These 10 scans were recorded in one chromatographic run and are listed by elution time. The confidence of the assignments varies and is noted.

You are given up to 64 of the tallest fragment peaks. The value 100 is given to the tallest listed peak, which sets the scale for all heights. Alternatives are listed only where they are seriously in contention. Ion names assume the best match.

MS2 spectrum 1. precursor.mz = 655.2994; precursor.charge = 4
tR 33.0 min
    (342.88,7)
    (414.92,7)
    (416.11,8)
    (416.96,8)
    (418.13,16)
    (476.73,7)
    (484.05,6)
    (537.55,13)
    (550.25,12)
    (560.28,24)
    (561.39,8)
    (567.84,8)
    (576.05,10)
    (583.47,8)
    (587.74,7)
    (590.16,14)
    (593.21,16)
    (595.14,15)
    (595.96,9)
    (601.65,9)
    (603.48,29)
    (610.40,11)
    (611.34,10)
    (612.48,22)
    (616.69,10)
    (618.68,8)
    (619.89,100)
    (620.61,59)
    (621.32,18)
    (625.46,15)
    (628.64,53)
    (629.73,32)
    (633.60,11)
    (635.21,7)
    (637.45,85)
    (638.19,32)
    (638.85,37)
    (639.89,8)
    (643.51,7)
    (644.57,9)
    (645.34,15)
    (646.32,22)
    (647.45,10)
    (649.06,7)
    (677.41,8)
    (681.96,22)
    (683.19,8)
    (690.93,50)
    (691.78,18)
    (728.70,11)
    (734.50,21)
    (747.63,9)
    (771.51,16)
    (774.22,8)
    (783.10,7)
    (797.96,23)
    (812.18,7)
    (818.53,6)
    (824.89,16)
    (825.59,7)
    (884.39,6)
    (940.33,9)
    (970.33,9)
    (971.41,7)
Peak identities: no assignments
Best candidate: unknown

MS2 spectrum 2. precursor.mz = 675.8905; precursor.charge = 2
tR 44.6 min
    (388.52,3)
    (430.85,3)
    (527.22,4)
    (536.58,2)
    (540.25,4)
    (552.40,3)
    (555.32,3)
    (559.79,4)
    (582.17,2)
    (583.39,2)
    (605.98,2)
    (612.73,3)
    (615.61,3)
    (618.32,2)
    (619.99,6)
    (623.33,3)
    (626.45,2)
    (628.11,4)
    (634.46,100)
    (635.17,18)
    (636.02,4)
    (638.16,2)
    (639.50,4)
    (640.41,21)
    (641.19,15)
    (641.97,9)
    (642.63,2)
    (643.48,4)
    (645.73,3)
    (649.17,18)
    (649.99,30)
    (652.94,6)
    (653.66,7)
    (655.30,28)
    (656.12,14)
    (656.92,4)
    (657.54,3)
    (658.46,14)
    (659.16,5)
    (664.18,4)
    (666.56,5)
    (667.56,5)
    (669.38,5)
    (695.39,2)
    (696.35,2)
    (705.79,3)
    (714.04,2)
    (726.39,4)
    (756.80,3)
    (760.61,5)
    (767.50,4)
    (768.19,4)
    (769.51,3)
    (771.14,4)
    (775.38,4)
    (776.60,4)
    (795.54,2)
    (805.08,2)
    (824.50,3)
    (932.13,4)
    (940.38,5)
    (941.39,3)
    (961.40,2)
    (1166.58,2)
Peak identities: no assignments
Best candidate: unknown

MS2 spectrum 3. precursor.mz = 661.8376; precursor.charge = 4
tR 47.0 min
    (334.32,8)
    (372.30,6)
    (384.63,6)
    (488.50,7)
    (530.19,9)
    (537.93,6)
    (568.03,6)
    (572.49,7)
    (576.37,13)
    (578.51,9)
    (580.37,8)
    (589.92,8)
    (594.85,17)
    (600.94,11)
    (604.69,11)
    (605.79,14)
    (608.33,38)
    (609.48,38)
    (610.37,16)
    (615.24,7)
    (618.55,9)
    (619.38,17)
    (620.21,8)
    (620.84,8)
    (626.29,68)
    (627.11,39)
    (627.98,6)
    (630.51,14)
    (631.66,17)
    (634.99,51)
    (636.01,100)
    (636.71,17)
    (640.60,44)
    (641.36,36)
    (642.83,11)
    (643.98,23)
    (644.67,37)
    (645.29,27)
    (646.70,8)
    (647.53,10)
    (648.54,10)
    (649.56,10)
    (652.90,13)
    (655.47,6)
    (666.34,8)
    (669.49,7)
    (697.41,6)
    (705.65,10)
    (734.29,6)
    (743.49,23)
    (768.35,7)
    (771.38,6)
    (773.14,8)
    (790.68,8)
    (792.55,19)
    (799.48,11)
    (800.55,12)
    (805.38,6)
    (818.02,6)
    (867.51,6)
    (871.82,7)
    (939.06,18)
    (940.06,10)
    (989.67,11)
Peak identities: no assignments
Best candidate: unassigned

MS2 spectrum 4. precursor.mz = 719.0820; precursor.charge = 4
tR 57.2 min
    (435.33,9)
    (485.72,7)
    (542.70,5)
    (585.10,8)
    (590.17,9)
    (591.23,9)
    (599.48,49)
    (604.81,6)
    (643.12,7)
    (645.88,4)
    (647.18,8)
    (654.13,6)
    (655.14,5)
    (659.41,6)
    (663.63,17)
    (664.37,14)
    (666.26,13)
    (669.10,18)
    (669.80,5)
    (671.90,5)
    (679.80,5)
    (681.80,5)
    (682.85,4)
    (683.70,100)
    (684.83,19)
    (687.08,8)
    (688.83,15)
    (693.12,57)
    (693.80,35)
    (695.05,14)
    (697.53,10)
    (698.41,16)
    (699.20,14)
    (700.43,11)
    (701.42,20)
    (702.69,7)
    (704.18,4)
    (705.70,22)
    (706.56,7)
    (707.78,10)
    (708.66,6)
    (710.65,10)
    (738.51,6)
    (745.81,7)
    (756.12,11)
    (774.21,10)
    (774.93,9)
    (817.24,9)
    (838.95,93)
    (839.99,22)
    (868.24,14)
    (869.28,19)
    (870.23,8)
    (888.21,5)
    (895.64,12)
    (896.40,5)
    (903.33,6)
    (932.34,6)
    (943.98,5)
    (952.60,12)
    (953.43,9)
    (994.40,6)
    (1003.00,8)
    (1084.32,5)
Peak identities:
- 485.72: b9^2
- 599.48: b11^2
- 643.12: b6
- 756.12: b7
- 774.21: y14^2
- 838.95: y15^2
- 868.24: y8
- 869.28: b8
- 870.23: b8 M+1
- 895.64: y16^2
- 952.60: y17^2
- 1003.00: y18^2
- 1084.32: b10
Best candidate: THSDSDILTNIEDPSSH(cam)VPEFSSSSK
P(correct): 0.25
Could also be: THSDSDILTNIED(cam)PSSHVPEFSSSSK 0.05; other 0.70

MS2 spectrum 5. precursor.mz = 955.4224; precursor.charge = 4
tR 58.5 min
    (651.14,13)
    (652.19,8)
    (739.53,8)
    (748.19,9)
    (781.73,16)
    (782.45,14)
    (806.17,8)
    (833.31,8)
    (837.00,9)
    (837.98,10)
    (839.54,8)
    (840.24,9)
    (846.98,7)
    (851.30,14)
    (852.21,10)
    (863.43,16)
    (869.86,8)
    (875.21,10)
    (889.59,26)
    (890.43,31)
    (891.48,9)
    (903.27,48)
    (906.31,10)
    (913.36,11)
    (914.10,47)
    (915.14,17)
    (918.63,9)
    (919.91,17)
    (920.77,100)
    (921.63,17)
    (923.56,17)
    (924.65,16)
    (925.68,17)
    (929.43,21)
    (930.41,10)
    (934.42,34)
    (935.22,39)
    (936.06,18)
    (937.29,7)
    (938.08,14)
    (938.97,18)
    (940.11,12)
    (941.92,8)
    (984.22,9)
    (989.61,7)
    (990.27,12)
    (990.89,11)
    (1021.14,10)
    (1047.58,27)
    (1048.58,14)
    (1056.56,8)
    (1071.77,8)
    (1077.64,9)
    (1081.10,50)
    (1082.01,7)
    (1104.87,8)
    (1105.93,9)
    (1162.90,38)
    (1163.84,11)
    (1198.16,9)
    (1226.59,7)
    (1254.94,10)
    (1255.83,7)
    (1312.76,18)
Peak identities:
- 651.14: b7
- 806.17: b17^2
- 833.31: b9-H2O
- 839.54: y14^2
- 851.30: b9
- 863.43: b18^2
- 914.10: y24^3
- 934.42: b10-H2O
- 990.27: y26^3 or y8
- 1021.14: b20^2
- 1047.58: y17^2
- 1071.77: b21^2
- 1104.87: y18^2
- 1162.90: y19^2
- 1198.16: y20^2
- 1312.76: y23^2
Best candidate: ASAGH(cam)AVSITQDDGGADDWETDPDFVNDVSEKEQR
P(correct): 0.15
Could also be: (cam)-ASAGHAVSITQDDGGADDWETDPDFVNDVSEKEQR 0.15; other 0.70

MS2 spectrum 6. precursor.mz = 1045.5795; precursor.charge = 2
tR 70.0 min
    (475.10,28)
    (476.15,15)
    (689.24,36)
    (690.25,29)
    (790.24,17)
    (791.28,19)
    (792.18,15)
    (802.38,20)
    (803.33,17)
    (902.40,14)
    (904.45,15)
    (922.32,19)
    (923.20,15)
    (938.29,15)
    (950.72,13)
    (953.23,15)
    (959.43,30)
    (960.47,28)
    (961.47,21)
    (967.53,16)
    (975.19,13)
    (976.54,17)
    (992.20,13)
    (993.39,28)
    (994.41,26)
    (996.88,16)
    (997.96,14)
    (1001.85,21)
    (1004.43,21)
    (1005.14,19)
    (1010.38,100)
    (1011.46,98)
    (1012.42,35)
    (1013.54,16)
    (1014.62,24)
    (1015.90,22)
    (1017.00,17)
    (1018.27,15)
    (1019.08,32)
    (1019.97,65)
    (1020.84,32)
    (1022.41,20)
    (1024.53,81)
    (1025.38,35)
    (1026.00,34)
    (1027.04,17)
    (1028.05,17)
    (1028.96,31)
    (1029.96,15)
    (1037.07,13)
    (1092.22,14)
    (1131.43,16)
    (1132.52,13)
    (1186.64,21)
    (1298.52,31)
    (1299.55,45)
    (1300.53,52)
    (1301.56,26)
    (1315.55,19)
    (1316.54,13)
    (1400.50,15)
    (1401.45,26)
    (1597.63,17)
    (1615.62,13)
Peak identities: no assignments
Best candidate: not identified

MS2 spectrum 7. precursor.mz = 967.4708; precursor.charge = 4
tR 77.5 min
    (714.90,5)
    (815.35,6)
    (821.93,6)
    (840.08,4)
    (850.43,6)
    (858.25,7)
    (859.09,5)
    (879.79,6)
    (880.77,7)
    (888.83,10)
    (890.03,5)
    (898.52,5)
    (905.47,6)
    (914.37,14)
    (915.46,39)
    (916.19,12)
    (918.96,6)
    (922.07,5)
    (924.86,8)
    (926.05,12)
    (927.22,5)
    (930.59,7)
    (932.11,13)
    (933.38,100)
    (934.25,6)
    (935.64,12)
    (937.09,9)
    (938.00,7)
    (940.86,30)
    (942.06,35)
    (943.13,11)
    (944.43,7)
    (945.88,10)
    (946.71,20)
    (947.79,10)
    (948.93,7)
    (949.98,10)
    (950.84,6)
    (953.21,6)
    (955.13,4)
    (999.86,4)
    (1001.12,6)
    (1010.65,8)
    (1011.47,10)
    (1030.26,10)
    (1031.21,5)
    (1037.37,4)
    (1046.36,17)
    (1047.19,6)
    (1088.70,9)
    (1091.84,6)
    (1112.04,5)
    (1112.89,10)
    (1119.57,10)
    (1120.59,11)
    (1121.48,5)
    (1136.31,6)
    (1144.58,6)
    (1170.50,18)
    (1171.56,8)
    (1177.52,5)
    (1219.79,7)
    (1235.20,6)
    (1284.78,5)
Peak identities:
- 888.83: b17^2
- 932.11: b26^3
- 1011.47: y18^2
- 1088.70: y30^3
- 1170.50: y21^2
- 1284.78: y23^2
Best candidate: FENAAAGNKPEAVEVTFADFDGVLYHISNPN(deam)GDKTK
P(correct): 0.30
Could also be: FEN(deam)AAAGNKPEAVEVTFADFDGVLYHISNPNGDKTK 0.15; FENAAAGN(deam)KPEAVEVTFADFDGVLYHISNPNGDKTK 0.10; FENAAAGNKPEAVEVTFADFDGVLYHISNPNGDKTK via the M+1 peak 0.05; other 0.40

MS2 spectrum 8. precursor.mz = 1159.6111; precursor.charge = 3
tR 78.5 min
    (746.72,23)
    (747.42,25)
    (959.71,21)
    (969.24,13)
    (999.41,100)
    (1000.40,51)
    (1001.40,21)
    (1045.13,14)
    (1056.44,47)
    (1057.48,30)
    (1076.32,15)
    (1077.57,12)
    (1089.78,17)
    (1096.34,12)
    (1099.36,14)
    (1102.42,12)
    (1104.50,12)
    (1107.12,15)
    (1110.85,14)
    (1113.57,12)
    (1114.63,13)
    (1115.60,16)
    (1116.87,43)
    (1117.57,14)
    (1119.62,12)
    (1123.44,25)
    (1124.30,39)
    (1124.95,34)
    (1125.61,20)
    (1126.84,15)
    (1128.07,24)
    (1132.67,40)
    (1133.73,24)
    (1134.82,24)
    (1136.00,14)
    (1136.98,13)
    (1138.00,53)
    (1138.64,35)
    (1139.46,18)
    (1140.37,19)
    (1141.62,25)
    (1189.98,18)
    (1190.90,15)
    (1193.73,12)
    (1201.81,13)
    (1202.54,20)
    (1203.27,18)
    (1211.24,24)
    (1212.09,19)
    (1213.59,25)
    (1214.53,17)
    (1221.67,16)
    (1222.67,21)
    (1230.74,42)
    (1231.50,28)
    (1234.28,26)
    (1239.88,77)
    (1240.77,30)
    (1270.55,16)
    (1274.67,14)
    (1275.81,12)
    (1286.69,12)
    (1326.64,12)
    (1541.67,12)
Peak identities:
- 999.41: y8
- 1000.40: y8 M+1
- 1076.32: b20^2
- 1102.42: y19^2
- 1132.67: b21^2
- 1213.59: y10
- 1214.53: y10 M+1
- 1230.74: b23-H2O^2
- 1239.88: b23^2
- 1274.67: b12
- 1275.81: b12 M+1
- 1326.64: y11
- 1541.67: y13
Best candidate: (cam)-ANIGPHLTQVSVIQYGSINTIDVPWNVVQEK
P(correct): 0.25
Could also be: ANIGPH(cam)LTQVSVIQYGSINTIDVPWNVVQEK 0.05; other 0.70

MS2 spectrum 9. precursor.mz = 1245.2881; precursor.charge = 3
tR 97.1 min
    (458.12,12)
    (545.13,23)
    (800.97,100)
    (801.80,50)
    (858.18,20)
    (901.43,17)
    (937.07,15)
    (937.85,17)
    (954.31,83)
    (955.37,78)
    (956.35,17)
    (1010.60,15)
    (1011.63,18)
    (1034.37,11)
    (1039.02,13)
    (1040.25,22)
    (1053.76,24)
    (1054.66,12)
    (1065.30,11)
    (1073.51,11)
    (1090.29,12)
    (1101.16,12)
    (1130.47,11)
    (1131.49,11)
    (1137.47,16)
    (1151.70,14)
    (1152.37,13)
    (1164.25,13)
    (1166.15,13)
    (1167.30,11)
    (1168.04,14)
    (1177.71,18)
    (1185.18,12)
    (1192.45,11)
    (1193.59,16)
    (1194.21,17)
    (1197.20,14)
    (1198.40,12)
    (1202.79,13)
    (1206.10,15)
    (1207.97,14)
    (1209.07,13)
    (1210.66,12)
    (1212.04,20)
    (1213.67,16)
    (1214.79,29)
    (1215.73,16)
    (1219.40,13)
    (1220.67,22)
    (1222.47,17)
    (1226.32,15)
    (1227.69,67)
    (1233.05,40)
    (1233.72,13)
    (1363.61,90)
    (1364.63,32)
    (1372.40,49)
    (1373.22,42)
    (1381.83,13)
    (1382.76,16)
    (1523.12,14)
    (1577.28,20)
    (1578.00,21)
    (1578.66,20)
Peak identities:
- 901.43: b17^2
- 1101.16: y21^2
Best candidate: VLVM(ox)GIVDLNPESFAISLTC(cam)GDSEDPPADVAIELK via the M+3 peak
P(correct): 0.55
Could also be: other 0.45

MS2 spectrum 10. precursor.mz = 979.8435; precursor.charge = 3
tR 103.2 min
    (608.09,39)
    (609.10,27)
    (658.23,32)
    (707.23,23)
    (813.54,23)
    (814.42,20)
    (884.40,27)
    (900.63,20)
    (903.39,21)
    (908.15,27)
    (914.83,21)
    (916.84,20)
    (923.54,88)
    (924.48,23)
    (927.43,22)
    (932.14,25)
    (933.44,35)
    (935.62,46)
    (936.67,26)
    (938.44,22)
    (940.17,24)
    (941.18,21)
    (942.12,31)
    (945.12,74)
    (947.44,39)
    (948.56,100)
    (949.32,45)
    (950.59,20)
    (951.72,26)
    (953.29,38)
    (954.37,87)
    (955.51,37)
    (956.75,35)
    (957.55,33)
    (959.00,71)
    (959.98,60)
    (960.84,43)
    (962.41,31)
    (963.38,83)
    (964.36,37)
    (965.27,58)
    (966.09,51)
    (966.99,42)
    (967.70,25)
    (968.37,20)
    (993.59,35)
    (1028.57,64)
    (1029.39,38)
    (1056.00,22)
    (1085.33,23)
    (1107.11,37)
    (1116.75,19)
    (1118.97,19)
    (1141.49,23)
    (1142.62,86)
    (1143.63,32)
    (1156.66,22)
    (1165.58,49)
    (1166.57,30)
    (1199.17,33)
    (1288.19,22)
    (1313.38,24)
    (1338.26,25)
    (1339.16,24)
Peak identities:
- 608.09: y5
- 707.23: y6
- 813.54: b17^2
- 884.40: b9-NH3
- 951.72: b19^2
- 1118.97: y21^2
- 1165.58: b23^2
- 1338.26: b26^2
Best candidate: VATLTSQLSANANLVAAFEQSLVNMTSR via the M+1 peak
P(correct): 0.40
Could also be: VATLTSQLSANANLVAAFEQ(deam)SLVNMTSR 0.10; other 0.50

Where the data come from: Proteolysis was carried out with trypsin. Fragmented by CID. Fragments were measured at unit resolution, so match them within 0.5 m/z.